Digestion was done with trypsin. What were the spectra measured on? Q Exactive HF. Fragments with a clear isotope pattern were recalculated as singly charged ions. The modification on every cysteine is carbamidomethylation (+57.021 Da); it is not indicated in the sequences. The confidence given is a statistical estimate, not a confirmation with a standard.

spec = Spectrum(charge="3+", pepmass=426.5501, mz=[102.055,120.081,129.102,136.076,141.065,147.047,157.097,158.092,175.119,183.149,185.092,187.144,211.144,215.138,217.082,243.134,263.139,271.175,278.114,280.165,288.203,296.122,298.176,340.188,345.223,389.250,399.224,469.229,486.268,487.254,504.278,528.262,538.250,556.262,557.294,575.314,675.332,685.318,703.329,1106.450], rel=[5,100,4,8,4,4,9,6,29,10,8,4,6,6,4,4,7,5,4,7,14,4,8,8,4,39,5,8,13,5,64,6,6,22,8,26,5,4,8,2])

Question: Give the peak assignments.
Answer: y1 +R 175.119, y2 +L 288.203, y3 +T 389.250, y4 +D 504.278, y5 +A 575.314, b2 +SP 185.092, b3 +L 298.176, b5 +EE 556.262, b6 +F 703.329, y1-NH3 158.092, y2-NH3 271.175, y4-H2O 486.268, y4-NH3 487.254, b3-H2O 280.165, b5-H2O 538.250, b6-H2O 685.318, a2 157.097, a6 675.332, PL-CO internal 183.149, TL-CO internal 187.144, PL internal 211.144, TL internal 215.138, DT internal 217.082, LE internal 243.134, PLE internal 340.188, PLEE internal 469.229, immonium E 102.055, immonium F 120.081

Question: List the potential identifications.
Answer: SPLEEFADTLR, 0.99